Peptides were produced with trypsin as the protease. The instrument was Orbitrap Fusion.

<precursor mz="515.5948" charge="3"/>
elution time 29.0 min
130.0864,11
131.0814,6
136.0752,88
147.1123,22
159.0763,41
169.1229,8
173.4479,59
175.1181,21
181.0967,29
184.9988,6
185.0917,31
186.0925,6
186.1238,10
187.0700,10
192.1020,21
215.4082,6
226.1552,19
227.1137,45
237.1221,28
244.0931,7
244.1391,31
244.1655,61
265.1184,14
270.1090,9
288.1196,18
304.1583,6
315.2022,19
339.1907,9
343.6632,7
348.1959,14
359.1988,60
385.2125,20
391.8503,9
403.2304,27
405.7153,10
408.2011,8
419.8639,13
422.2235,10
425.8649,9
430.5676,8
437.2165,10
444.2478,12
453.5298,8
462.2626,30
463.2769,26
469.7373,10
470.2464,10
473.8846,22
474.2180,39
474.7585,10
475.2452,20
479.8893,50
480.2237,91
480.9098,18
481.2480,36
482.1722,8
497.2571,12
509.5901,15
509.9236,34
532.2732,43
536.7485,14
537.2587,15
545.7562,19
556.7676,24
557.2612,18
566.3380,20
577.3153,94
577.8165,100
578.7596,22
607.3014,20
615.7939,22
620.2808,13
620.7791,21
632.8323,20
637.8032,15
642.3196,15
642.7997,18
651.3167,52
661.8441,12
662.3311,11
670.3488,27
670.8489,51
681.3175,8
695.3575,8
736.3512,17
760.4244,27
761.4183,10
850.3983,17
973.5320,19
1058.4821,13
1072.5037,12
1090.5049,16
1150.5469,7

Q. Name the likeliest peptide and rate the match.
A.
1. SRPPKENEYEAPK (prob. 99%)

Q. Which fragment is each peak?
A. 147.1123 y1+; 244.1655 y2+; 315.2022 y3+; 444.2478 y4+; 607.3014 y5+; 304.1583 y5++; 736.3512 y6+; 850.3983 y7+; 244.1391 b2+; 566.3380 b5+; 348.1959 b6++; 469.7373 b8++; 615.7939 b10++; 651.3167 b11++; 130.0864 y1-NH3+; 226.1552 y2-H2O+; 1090.5049 y9-NH3+; 545.7562 y9-NH3++; 642.3196 y11-H2O++; 227.1137 b2-NH3+; 339.1907 b6-H2O++; 642.7997 b11-NH3++; 509.5901 precursor-H2O+++; 509.9236 precursor-NH3+++; 136.0752 immonium Y